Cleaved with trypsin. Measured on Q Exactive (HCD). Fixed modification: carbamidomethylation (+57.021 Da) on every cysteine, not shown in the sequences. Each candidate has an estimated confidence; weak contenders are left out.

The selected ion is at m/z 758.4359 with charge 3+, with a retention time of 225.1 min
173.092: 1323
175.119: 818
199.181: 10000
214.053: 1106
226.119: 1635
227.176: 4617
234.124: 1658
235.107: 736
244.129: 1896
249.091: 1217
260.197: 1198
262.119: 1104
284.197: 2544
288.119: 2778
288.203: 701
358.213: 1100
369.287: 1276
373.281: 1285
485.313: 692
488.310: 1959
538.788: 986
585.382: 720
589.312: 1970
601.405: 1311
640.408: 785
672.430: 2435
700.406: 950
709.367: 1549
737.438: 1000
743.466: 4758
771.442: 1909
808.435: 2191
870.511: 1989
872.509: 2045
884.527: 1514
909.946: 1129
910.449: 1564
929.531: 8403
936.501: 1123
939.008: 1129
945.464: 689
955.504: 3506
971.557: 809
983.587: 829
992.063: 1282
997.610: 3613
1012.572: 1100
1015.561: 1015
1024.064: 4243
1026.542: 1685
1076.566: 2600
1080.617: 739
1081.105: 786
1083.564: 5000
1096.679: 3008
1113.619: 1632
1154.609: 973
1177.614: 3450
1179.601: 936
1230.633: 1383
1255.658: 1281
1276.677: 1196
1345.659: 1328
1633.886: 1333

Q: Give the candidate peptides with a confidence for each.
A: LLGIDKPFLVTM(+15.99)GEAAIDLLK, probability 0.99

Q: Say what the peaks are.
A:
199.181,a2
227.176,b2
244.129,int DK
249.091,int TM(+15.99)
260.197,y2
284.197,b3
358.213,int PFL
373.281,y3
488.310,y4
538.788,y10++
589.312,y11++
640.408,b6
672.430,y6
743.466,y7
808.435,y15-H2O++
872.509,y8
884.527,b8
929.531,y9
939.008,y17++
992.063,y19-CH4SO++
997.610,b9
1012.572,y10-CH4SO
1024.064,y19++
1076.566,y10
1096.679,b10
1113.619,y11-CH4SO
1177.614,y11
1276.677,y12
1633.886,y15

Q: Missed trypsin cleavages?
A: None present.

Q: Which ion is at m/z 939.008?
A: m/z 939.008: y17++, the last 17 residues (DKPFLVTMGEAAIDLLK), charge 2+.

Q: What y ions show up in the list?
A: y2, y3, y4, y6, y7, y8, y9, y10, y11, y12, y15, y17 and y19.